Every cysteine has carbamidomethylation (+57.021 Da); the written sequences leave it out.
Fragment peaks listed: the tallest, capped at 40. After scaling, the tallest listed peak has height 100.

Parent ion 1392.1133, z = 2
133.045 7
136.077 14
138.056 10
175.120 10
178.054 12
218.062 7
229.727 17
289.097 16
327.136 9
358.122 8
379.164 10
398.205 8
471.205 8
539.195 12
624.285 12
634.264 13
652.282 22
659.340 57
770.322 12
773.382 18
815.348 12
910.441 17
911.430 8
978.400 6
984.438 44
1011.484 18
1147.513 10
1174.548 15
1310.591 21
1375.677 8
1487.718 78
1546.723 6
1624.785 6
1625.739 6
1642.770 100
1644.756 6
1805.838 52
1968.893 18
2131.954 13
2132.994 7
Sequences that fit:
1) YSAGCIYYYPSFHYTHNPSQAEK, probability 99%
PTMs: only the fixed ones | Monoisotopic mass: 2782.2122 Da | Error: -0.1 ppm | Matched intensity: 65% | Bonds covered: 12 of 22 | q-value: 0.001 | From protein: Protein transport protein Sec24B (SEC24B, O95487) | Organism: Homo sapiens | Measured neutral mass: 2782.212 Da
Fragment matches: 1642.770 = y14, 659.340 = y6, 1805.838 = y15, 652.282 = b6, 1310.591 = y22++, 1968.893 = y16, 1011.484 = y9, 773.382 = y7, 910.441 = y8, 289.097 = int(AGC), 1174.548 = y10, 136.077 = imm(Y), 634.264 = b6-H2O, 2131.954 = y17, 624.285 = a6, 815.348 = b7, 539.195 = b5, 379.164 = b4, 327.136 = int(YY), 218.062 = int(GC), 133.045 = imm(C(cam)), 978.400 = b8, 1625.739 = y14-NH3

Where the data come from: Sample origin: Homo sapiens. Recorded for this sample: strain: Jurkat clone E6-1; material: cells; medium: RPMI-1640 with 10% FBS. The digest was prepared with trypsin. Acquisition was done on Q Exactive. Charge deconvolution was applied to those fragments whose charge was readable.